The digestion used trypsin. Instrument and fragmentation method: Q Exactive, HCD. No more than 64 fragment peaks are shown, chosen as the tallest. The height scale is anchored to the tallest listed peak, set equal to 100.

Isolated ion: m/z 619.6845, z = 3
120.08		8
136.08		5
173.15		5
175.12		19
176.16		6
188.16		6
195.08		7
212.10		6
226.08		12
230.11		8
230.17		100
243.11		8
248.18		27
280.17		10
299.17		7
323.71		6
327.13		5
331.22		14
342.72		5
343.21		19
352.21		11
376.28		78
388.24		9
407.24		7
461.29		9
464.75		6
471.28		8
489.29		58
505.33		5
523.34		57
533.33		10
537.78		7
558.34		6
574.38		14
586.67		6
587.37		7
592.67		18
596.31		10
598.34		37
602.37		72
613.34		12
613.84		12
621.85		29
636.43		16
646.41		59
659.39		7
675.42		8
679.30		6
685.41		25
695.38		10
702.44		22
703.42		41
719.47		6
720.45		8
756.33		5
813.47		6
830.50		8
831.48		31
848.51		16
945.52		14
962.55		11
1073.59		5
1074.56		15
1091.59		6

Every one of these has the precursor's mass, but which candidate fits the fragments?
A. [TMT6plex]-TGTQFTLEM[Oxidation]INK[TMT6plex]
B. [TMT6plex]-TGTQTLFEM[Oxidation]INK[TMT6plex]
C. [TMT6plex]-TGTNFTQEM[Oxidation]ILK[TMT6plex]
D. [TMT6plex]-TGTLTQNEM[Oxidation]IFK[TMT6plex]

D. Count of matched b and y ions: 4 for A, 5 for B, 4 for C and 11 for D.

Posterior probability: 0.90
Fragment ions: 230.17 = intact tag; 376.28 = y1; 602.37 = b4; 489.29 = b3; 523.34 = y2; 703.42 = b5; 598.34 = prec-CH4SO³⁺; 831.48 = b6; 685.41 = b5-H2O; 636.43 = y3; 848.51 = y5-CH4SO; 1074.56 = b8; 945.52 = b7; 574.38 = a4; 331.22 = b1; 962.55 = y6-CH4SO; 388.24 = b2; 461.29 = a3; 230.11 = int. TQ; 471.28 = b3-H2O; 243.11 = int. QN; 120.08 = immonium F; 675.42 = a5; 813.47 = b6-H2O; 212.10 = int. TQ-H2O; 719.47 = y4-CH4SO; 505.33 = y2-H2O